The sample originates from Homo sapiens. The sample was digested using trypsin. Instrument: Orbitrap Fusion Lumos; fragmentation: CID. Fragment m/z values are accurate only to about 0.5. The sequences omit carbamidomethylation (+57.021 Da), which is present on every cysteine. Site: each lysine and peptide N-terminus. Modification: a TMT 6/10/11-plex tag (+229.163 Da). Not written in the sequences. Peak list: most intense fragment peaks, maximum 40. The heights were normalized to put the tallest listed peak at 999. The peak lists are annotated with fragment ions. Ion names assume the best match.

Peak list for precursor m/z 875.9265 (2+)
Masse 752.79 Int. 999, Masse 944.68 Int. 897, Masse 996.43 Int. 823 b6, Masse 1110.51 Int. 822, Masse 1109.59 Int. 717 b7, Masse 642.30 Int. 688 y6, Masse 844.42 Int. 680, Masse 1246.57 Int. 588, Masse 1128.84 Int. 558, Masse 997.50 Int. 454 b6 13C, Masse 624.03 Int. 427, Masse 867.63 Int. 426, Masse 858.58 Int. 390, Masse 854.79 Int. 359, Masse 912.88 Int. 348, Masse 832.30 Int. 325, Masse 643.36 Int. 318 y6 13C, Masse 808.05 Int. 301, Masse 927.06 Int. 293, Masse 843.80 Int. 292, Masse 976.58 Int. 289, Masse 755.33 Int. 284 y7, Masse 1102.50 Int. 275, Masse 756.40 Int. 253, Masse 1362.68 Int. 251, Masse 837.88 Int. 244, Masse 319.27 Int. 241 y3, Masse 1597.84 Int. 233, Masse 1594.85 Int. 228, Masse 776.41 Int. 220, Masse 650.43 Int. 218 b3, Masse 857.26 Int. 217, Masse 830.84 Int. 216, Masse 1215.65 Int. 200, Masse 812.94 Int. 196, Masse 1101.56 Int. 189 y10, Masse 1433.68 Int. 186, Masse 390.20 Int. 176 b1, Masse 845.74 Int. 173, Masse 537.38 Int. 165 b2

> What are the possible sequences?
CFLGCELPPEGSR [almost certain, 99%]